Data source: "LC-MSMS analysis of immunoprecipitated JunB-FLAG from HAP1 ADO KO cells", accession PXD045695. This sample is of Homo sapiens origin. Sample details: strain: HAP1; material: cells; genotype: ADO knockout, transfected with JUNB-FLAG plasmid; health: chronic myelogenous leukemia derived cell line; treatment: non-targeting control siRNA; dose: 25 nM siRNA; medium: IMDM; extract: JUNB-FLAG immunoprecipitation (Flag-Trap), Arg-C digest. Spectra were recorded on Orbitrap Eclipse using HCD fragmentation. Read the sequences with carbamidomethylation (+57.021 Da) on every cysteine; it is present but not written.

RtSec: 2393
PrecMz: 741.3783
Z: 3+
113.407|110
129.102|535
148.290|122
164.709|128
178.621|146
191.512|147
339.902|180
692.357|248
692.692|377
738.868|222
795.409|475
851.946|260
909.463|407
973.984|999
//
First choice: FKEDLLNNGQPRLTYEER
Reliability: strong
Modified residues: none | Molecular formula: C97H152N28O32 | Precursor error: +0.1 ppm | Matched intensity: 69% | Bond coverage: 6 of 17 | Source protein: Palladin (PALLD, Q8WX93) | Location: 914-931 | Precursor neutral mass: 2221.113 Da | Residues whose order the peaks leave open: N7-R18
Fragment annotation: y16²⁺ at 973.98 | y13²⁺ at 795.41 | y15²⁺ at 909.46 | y17³⁺ isotope at 692.69 | y14²⁺ at 851.95 | y17³⁺ at 692.36 | y12²⁺ at 738.87